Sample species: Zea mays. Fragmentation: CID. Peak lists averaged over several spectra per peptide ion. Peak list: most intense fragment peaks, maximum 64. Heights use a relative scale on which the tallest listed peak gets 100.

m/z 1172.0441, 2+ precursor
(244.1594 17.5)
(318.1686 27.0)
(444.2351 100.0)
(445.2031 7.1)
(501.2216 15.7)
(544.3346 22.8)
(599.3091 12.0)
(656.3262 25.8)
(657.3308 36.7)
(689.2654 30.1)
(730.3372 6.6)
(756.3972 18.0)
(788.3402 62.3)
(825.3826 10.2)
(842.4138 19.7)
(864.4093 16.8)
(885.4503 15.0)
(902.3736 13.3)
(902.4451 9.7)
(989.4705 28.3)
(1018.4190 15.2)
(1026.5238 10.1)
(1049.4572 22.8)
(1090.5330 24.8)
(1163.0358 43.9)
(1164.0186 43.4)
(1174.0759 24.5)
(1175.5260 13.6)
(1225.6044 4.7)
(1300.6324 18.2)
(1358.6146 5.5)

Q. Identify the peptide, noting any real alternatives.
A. MVVDEDVGGFGFTSDNELINGK (confidence 99%)

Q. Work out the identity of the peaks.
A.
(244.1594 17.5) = ?
(318.1686 27.0) = y3
(444.2351 100.0) = ?
(445.2031 7.1) = b4
(501.2216 15.7) = ?
(544.3346 22.8) = y5
(599.3091 12.0) = ?
(656.3262 25.8) = ?
(657.3308 36.7) = ?
(689.2654 30.1) = b6
(730.3372 6.6) = ?
(756.3972 18.0) = ?
(788.3402 62.3) = b7
(825.3826 10.2) = ?
(842.4138 19.7) = ?
(864.4093 16.8) = ?
(885.4503 15.0) = ?
(902.3736 13.3) = b9
(902.4451 9.7) = y8
(989.4705 28.3) = y9
(1018.4190 15.2) = ?
(1026.5238 10.1) = ?
(1049.4572 22.8) = b10
(1090.5330 24.8) = y10
(1163.0358 43.9) = parent-18^2
(1164.0186 43.4) = ?
(1174.0759 24.5) = ?
(1175.5260 13.6) = ?
(1225.6044 4.7) = ?
(1300.6324 18.2) = ?
(1358.6146 5.5) = ?

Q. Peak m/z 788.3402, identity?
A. It is b7 at m/z 788.3402: the first 7 residues (MVVDEDV), charge 1+.

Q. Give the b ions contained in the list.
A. b4, b6, b7, b9 and b10.